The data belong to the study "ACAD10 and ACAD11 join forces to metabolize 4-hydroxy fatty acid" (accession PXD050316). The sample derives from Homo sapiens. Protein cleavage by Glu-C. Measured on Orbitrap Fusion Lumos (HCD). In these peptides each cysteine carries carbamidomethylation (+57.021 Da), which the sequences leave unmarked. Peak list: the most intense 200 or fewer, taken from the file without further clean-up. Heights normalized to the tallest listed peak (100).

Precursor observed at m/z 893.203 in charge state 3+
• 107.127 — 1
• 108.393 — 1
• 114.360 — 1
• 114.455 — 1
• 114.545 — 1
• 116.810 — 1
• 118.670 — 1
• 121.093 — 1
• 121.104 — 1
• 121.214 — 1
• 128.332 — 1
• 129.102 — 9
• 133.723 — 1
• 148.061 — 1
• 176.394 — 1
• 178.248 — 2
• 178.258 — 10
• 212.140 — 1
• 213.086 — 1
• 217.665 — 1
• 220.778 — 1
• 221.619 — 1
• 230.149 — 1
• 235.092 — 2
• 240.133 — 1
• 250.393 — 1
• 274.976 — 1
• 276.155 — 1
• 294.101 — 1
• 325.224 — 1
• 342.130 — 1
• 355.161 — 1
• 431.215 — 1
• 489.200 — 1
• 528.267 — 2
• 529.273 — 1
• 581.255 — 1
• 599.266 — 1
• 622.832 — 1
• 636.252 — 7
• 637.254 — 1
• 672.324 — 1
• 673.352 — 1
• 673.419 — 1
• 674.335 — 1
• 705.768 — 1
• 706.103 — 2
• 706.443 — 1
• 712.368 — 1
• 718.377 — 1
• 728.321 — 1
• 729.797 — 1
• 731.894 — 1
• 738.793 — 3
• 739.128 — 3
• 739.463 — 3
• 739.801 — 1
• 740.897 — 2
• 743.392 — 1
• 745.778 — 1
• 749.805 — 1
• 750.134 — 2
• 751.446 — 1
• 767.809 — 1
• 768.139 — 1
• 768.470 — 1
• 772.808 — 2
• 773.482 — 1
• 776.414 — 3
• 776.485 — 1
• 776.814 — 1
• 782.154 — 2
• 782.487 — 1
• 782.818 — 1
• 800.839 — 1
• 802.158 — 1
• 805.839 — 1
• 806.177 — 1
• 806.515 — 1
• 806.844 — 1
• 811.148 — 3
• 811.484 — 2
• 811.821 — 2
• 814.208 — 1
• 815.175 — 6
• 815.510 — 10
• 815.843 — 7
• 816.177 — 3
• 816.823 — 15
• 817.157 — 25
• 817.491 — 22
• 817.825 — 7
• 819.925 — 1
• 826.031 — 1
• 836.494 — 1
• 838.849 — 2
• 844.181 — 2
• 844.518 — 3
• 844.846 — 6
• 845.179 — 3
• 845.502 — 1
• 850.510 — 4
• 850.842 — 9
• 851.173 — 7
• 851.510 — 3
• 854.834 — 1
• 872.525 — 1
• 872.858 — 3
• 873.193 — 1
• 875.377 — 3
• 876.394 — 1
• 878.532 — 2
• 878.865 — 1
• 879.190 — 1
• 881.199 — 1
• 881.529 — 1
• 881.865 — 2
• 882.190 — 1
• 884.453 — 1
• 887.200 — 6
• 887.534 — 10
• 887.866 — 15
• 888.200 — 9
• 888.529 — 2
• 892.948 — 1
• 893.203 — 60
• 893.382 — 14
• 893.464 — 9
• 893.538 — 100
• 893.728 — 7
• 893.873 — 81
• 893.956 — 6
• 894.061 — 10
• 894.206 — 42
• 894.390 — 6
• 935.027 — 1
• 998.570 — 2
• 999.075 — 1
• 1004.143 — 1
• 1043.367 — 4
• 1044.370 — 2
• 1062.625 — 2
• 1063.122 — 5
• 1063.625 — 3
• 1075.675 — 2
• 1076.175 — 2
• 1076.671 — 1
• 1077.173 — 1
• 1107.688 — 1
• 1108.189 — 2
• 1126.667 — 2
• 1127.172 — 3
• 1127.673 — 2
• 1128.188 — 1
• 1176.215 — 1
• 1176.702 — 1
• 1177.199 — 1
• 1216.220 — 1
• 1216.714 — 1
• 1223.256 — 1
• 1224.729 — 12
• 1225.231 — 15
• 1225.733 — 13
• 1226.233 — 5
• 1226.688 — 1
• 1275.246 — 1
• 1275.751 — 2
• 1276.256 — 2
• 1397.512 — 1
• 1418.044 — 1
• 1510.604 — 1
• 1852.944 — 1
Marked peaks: 148.061 y1 +E, 235.092 y2 +S, 431.215 y4 +PV, 528.267 y5 +P, 672.324 y7 +SG, 1226.688 y12, 998.570 y20^2+, 1062.625 y21^2+ +K, 1126.667 y22^2+ +K, 1176.215 y23^2+ +V, 1224.729 y24^2+ +P, 816.823 y24^3+, 1275.246 y25^2+ +T, 850.510 y25^3+, 230.149 b2 +KT, 826.031 b16^2+, 1075.675 b21^2+, 1216.220 y24-NH3^2+, 212.140 b2-H2O, 887.200 precursor-H2O^3+, 893.203 precursor^3+, 529.273 y5 isotope, 817.157 y24^3+ isotope, 817.491 y24^3+ 2nd isotope, 817.825 y24^3+ 3rd isotope, 850.842 y25^3+ isotope, 851.173 y25^3+ 2nd isotope, 851.510 y25^3+ 3rd isotope, 887.534 precursor-H2O^3+ isotope, 887.866 precursor-H2O^3+ 2nd isotope, 888.200 precursor-H2O^3+ 3rd isotope, 893.538 precursor^3+ isotope, 893.873 precursor^3+ 2nd isotope, 894.206 precursor^3+ 3rd isotope, 999.075 y20^2+ isotope, 1076.175 b21^2+ isotope, 1076.671 b21^2+ 2nd isotope, 1077.173 b21^2+ 3rd isotope, 1127.172 y22^2+ isotope, 1127.673 y22^2+ 2nd isotope, 1216.714 y24-NH3^2+ isotope, 1225.231 y24^2+ isotope, 1225.733 y24^2+ 2nd isotope, 1226.233 y24^2+ 3rd isotope, 1275.751 y25^2+ isotope, 1276.256 y25^2+ 2nd isotope
Best candidate: KTPVKKKARKSAGAAKRKASGPPVSE [very high, 99%]
Chemical formula: C116H209N39O33 | Explained intensity: 66% | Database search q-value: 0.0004 | Order not shown by the fragments: K7-A14, A15-K16, R17-A19, S20-G21, P23-V24